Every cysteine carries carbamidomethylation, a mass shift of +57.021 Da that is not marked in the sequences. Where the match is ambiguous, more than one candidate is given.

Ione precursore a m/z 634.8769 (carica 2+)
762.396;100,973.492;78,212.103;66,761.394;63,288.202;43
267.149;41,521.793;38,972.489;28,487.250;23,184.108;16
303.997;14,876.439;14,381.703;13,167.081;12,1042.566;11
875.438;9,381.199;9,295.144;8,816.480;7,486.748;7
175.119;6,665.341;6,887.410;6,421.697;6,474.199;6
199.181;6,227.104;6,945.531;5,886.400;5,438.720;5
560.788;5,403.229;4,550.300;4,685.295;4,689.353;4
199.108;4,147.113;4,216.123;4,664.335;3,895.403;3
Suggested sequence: LLPEEVNTLLK
Assignment confidence: 90%
Not ruled out: none
Chemical formula: C58H101N13O18
Theoretical neutral mass: 1267.7388 Da
Explained intensity: 10%
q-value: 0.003
Source protein: Coiled-coil-helix-coiled-coil-helix domain-containing 1 (chchd1, A3KNX4)
Protein positions: 94-104
Protein's organism: Danio rerio
Annotated peaks: 147.113 y1, 199.181 a2, 521.793 y9++, 816.480 y7, 945.531 y8, 1042.566 y9
Probable co-eluting peptide: FFPNPNFDLR, 2+, precursor 633.82. Ions: 175.119 y1, 288.202 y2, 295.144 b2, 403.229 y3, 550.300 y4, 761.394 y6, 875.438 y7, 972.489 y8

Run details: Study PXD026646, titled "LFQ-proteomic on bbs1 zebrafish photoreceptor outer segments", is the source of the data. Source species: Danio rerio. The enzyme used for digestion was trypsin. The spectra come from Q Exactive HF, and fragmentation was by HCD.